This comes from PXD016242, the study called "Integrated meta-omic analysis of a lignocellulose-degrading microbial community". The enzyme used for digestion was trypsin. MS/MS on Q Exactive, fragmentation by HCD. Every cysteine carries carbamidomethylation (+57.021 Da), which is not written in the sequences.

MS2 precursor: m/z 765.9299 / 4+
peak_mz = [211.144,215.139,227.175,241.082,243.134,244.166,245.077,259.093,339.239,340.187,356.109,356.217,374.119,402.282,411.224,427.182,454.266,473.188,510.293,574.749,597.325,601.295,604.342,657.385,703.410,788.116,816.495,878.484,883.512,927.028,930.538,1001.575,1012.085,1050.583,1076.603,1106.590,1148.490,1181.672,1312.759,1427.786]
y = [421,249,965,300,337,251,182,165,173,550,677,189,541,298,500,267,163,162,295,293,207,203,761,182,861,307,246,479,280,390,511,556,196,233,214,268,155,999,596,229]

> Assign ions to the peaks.
mz,ion
402.282,y3+
604.342,y5+
703.410,y6+
816.495,y7+
930.538,y8+
1001.575,y9+
1312.759,y12+
1427.786,y13+
883.512,y16++
927.028,y17++
1012.085,y19++
1076.603,y20++
1181.672,y22++
788.116,y22+++
227.175,b2+
356.217,b3+
211.144,int. PL
215.139,int. TI
241.082,int. EE-H2O
243.134,int. LE
245.077,int. ED
259.093,int. EE
339.239,int. PLK
340.187,int. PLE
356.109,int. EED-H2O
374.119,int. EED
411.224,int. PLEA
454.266,int. PLKN[+0.9840]
473.188,int. EEDV
510.293,int. PLEAV
597.325,int. PLEAVS

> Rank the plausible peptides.
LLEEDVPLEAVSPLKN[+0.9840]PTIANLVSDVKR
ID confidence: firm

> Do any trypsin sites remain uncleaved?
Yes, 2; the enzyme did not cut after K15 and K27.

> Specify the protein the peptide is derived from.
Methyl-coenzyme M reductase II subunit beta (mrtB, P21111, Methanothermobacter thermautotrophicus), residues 17 to 44.

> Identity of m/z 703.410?
The annotation at m/z 703.410 is y6+, which stands for the last 6 residues (VSDVKR), charge 1+.

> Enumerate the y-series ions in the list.
y3, y5, y6, y7, y8, y9, y12, y13, y16, y17, y19, y20 and y22.